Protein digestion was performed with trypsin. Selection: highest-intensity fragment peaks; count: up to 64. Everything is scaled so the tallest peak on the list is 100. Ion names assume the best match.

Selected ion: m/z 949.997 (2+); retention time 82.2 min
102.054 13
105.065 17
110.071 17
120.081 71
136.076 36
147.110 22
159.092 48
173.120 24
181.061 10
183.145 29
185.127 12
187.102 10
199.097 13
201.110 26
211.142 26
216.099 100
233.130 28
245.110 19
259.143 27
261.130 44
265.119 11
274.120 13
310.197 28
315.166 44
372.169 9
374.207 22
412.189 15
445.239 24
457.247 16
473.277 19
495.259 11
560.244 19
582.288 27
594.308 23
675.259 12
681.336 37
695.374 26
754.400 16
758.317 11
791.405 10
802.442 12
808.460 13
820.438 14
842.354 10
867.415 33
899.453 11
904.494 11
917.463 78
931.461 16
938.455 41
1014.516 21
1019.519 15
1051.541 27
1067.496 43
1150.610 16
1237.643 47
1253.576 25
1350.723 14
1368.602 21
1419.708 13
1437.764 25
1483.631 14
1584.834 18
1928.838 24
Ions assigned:
102.05 → imm E
120.08 → imm F
147.11 → y1
216.10 → b2
315.17 → b3
495.26 → y4
582.29 → y5
695.37 → y6
808.46 → y7
1051.54 → y9
1150.61 → y10
1237.64 → y11
1350.72 → y12
1437.76 → y13
1584.83 → y14
Best match: SQVFSLSVNEILSSFNK [0.99]
Molecular formula: C85H135N21O28 | Theoretical neutral mass: 1897.9785 Da | Bond coverage: 12 of 16 | Measured neutral mass: 1897.979 Da | Order not fixed by the main ion series: S1-Q2, N9-E10, S14-N16
Another precursor seems to contribute: YPIVSIEDPFAEDDWEAWSHFYK [z=3] - b3 374.21, y3 457.25, b4 473.28, y4 594.31, y5 681.34, y6 867.42, b8 917.46, y7 938.46, b9 1014.52, y8 1067.50, y9 1253.58, y10 1368.60, y11 1483.63